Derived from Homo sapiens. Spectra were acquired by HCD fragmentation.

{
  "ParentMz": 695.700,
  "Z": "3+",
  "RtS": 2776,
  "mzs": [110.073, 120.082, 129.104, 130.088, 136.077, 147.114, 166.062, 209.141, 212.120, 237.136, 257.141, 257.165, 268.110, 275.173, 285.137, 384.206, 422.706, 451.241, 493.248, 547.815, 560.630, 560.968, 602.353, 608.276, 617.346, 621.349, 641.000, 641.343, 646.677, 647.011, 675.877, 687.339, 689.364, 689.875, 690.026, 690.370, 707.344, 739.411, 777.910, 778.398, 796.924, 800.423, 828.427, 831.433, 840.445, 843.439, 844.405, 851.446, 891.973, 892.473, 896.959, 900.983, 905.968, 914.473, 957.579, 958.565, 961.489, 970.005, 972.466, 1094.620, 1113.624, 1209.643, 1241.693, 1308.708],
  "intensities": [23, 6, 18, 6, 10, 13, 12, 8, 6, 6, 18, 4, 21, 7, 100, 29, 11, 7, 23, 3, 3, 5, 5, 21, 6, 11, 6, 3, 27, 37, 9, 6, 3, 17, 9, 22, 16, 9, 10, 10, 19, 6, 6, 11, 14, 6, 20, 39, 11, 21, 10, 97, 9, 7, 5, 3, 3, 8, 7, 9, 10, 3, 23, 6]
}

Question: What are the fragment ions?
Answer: 110.073 [Imm-H], 120.082 [Imm-F], 129.104 [y1-H2O], 130.088 [y1-NH3], 147.114 [y1], 209.141 [int HV-CO], 237.136 [int HV], 257.141 [a2], 257.165 [y2-H2O], 275.173 [y2], 285.137 [b2], 384.206 [b3], 422.706 [y7(2+)], 451.241 [b7(2+)], 493.248 [y4], 608.276 [y5], 621.349 [b10(2+)], 646.677 [y16(3+)], 647.011 [y16(3+) isotope], 689.875 [b11(2+)], 690.026 [precursor-NH3(3+)], 707.344 [y6], 739.411 [b12(2+)], 777.910 [y13(2+)], 796.924 [b13(2+)], 831.433 [b14-H2O(2+)], 840.445 [b14(2+)], 844.405 [y7], 851.446 [y14(2+)], 891.973 [y15-H2O(2+)], 892.473 [y15-NH3(2+)], 896.959 [b15-H2O(2+)], 900.983 [y15(2+)], 905.968 [b15(2+)], 961.489 [b16-NH3(2+)], 972.466 [y8], 1113.624 [b9], 1241.693 [b10]

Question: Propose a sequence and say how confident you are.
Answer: FHVFVRDVLQHVDSMQK
Conf.: 99%